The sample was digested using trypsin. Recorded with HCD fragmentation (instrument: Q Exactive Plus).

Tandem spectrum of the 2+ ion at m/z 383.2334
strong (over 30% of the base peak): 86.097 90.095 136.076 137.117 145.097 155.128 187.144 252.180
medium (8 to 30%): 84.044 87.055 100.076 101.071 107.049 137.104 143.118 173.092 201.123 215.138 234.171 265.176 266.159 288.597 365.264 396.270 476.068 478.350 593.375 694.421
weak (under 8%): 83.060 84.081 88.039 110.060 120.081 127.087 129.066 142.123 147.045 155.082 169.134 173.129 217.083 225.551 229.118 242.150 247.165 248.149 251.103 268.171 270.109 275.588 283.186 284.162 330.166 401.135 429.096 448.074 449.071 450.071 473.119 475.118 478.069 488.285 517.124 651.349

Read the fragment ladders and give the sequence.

Precursor (2+) at m/z 383.2334: neutral mass 764.452 Da.

y ions: C-terminus first, starting mass water plus a proton (19.018):
y1 155.128: +136.110 = K(+8.01)
y2 252.180: +97.052 = P
y3 365.264: +113.084 = L/I
y4 478.350: +113.086 = L/I
y5 593.375: +115.025 = D
y6 694.421: +101.046 = T
Beyond the last y ion, up to the whole peptide (MH+): 71.04 = A

So the match is ATDILPK(+8), and its mass works out to 764.452 Da. The ladders do not distinguish L from I.

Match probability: 99%
Annotated peaks:
m/z 86.097: immonium L/I
m/z 88.039: immonium D
m/z 137.117: y1-H2O
m/z 145.097: a2
m/z 155.082: b2-H2O
m/z 155.128: y1
m/z 173.092: b2
m/z 234.171: y2-H2O
m/z 252.180: y2
m/z 270.109: b3-H2O
m/z 330.166: int. TDI
m/z 365.264: y3
m/z 478.350: y4
m/z 593.375: y5
m/z 694.421: y6